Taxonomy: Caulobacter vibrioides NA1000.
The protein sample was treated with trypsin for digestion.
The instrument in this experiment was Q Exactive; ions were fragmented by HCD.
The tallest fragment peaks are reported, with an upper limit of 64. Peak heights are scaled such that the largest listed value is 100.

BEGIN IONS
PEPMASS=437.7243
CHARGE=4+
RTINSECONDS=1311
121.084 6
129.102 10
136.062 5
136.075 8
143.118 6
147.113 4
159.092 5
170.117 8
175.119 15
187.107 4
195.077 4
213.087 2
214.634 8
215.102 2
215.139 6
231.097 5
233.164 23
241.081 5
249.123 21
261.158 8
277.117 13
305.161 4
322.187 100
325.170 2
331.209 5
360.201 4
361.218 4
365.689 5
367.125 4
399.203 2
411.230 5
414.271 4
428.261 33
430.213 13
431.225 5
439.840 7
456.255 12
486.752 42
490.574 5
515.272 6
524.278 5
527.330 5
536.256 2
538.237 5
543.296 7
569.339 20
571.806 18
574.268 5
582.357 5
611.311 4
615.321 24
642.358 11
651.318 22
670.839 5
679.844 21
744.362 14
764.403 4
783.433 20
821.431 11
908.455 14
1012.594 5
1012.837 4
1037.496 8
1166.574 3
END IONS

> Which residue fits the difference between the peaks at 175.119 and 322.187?
The two peaks differ by 147.068; this matches phenylalanine (F), residue mass 147.068.

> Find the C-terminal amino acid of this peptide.
Arginine, R.

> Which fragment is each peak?
322.187 [y2]; 486.752 [y7^2]; 615.321 [y10^2]; 233.164 [a2]; 679.844 [y11^2]; 249.123 [int(FE-CO)]; 571.806 [y9^2]; 175.119 [y1]; 744.362 [y12^2]; 430.213 [y6^2]; 277.117 [int(FE)]; 261.158 [b2]; 543.296 [y8^2]; 538.237 [int(ERHD)]; 670.839 [y11-H2O^2]; 365.689 [y5^2]; 574.268 [y4]; 305.161 [y2-NH3]

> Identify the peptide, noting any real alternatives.
LFEESGIIERHDFR (confidence 0.99)
Likely co-fragmented peptide: RLGEIVDVPVGR (3+, m/z 437.26): 331.209 [y3]; 428.261 [y4]; 456.255 [b4]; 527.330 [y5]; 569.339 [b5]; 642.358 [y6]; 783.433 [b7]